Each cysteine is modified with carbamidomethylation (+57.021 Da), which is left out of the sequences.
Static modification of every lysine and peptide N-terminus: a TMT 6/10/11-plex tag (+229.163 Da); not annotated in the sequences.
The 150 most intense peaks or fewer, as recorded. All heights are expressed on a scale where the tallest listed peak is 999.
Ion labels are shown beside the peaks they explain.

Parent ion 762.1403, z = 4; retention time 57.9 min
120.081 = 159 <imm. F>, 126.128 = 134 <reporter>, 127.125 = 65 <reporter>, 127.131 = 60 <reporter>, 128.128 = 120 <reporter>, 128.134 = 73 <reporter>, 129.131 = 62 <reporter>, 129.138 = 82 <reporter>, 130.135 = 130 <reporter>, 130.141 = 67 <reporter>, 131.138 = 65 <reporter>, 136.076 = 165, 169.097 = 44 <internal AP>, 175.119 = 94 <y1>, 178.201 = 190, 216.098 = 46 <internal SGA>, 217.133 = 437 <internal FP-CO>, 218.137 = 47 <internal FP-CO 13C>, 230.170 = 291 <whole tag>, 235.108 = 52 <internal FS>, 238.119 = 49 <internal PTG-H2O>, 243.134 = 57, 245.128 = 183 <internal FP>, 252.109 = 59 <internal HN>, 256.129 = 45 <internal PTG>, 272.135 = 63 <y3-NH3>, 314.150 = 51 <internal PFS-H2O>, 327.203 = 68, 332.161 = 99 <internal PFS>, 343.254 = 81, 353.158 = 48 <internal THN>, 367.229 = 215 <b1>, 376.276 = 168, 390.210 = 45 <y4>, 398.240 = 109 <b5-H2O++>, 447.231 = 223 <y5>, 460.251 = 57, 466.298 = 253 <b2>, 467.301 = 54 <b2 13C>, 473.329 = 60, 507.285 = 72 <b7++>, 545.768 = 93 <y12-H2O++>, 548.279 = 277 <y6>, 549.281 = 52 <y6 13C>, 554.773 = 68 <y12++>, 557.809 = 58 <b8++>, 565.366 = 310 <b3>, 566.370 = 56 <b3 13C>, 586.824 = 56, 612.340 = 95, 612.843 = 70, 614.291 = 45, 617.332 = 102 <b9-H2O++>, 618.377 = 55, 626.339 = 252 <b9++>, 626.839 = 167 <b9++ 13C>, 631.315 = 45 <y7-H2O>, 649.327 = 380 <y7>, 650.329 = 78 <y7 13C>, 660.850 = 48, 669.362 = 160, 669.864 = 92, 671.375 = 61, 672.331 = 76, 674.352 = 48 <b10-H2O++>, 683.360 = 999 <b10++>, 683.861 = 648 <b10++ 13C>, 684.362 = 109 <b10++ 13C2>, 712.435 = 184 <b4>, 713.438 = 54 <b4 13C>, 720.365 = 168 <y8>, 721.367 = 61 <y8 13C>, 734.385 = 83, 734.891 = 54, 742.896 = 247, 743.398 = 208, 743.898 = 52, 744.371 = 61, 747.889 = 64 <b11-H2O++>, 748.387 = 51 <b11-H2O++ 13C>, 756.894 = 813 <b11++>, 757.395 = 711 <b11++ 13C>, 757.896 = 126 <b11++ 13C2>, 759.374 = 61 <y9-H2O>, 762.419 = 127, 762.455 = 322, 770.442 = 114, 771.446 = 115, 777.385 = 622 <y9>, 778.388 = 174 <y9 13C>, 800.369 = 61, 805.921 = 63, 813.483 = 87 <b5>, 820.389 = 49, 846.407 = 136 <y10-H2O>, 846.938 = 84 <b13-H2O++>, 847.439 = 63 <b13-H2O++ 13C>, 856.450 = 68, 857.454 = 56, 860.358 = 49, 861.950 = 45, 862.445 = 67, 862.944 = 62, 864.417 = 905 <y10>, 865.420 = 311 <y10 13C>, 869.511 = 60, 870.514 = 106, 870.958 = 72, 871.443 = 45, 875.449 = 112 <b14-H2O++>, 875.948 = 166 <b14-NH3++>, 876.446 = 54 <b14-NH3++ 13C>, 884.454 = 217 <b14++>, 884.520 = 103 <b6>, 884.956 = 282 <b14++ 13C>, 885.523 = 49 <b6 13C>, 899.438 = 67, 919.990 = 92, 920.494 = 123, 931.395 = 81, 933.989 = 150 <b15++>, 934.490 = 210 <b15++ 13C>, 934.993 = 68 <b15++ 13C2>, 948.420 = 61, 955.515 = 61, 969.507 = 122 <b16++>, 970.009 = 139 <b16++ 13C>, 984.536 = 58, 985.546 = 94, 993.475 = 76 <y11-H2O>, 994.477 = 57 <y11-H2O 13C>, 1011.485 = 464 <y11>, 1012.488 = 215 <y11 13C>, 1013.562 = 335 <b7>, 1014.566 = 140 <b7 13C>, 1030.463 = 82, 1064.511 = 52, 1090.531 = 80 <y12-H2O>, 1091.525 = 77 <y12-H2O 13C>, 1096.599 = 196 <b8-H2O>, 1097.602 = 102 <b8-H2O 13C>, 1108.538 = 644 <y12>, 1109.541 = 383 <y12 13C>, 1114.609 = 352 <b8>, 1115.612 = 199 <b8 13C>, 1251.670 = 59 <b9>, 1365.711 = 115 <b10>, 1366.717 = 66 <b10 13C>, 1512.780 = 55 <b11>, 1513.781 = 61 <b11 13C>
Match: HVVFTAETHNFPTGVAPFSGATTGTGGR
Posterior probability: 99%
Close rivals: n/a
Modified residues: only the fixed ones
Intensity explained: 79%
Organism: Mus musculus
Observed mass: 3044.532 Da
Order not fixed by the main ion series: P12-G14, T25-G27

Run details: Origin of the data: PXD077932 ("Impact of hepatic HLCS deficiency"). The sample derives from Mus musculus. Conditions of this sample: run type: fraction series; material: liver; genotype: Hlcs floxed; time: 24 h fasted; tmt mix: eGFP-injected control and iCre-injected Hlcs liver knockout; fraction: 8. Protease: trypsin. These are HCD spectra acquired on Orbitrap Fusion Lumos.